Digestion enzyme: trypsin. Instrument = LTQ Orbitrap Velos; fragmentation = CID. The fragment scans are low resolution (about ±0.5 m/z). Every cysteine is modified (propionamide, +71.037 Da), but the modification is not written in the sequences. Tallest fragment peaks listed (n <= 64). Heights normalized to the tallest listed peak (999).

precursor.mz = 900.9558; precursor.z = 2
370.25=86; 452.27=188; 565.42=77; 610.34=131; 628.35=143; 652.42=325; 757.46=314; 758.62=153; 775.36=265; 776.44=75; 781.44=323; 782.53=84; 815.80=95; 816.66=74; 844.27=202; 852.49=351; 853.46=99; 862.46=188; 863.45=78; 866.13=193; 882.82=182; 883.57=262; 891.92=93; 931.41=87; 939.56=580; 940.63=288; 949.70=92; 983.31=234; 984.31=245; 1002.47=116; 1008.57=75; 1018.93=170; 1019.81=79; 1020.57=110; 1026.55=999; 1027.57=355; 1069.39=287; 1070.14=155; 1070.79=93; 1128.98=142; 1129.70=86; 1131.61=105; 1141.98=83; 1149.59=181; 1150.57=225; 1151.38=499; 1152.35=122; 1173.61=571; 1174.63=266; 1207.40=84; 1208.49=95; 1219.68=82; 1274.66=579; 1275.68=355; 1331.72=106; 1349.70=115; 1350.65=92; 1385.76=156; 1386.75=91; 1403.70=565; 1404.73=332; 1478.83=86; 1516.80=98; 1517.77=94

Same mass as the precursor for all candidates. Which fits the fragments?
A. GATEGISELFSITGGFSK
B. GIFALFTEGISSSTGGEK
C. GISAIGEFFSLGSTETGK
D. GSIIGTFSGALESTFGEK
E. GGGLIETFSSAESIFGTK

E
b and y ion matches: 1 for A, 2 for B, 5 for C, 1 for D and 21 for E.

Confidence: confident, 99%
Fragment annotation: 370.25: a5+, 452.27: y4+, 565.42: y5+, 610.34: b7-H2O+, 628.35: b7+, 652.42: y6+, 757.46: b8-H2O+, 758.62: b8-H2O+ isotope, 775.36: b8+, 776.44: b8+ isotope, 781.44: y7+, 782.53: y7+ isotope, 852.49: y8+, 853.46: y8+ isotope, 862.46: b9+, 863.45: b9+ isotope, 891.92: precursor-H2O++, 931.41: b10-H2O+, 939.56: y9+, 940.63: y9+ isotope, 1002.47: b11-H2O+, 1008.57: y10-H2O+, 1020.57: b11+, 1026.55: y10+, 1027.57: y10+ isotope, 1131.61: b12-H2O+, 1149.59: b12+, 1173.61: y11+, 1174.63: y11+ isotope, 1274.66: y12+, 1275.68: y12+ isotope, 1331.72: b14-H2O+, 1349.70: b14+, 1350.65: b14+ isotope, 1403.70: y13+, 1404.73: y13+ isotope, 1478.83: b15-H2O+, 1516.80: y14+, 1517.77: y14+ isotope